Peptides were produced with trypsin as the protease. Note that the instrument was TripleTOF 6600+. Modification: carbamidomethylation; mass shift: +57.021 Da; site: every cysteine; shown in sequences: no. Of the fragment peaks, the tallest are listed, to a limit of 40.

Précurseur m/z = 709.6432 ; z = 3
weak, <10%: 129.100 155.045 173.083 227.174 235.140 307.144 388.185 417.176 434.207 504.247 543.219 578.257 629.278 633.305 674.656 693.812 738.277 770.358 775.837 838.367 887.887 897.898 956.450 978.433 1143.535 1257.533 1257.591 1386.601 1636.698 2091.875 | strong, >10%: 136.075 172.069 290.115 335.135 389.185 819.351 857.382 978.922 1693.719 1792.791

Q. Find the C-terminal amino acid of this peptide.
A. Residue: serine (S).

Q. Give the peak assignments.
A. {"y4": 504.247, "y5 +E": 633.305, "y6 +H": 770.358, "y7 +S": 857.382, "y8 +V": 956.450, "y10++ +DW": 629.278, "y11 +E": 1386.601, "y11++": 693.812, "y13 +SY": 1636.698, "y14 +G": 1693.719, "y15 +V": 1792.791, "y16++ +Y": 978.433, "b2 +GN": 172.069, "b3 +Y": 335.135, "b4 +V": 434.207, "b6 +GS": 578.257, "y14-H2O++": 838.367, "y15-H2O++": 887.887, "b2-NH3": 155.045, "b4-NH3": 417.176, "a3": 307.144, "imm Y": 136.075}

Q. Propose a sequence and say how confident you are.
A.
#1 GNYVGSYEDWVSHENQRS | near certain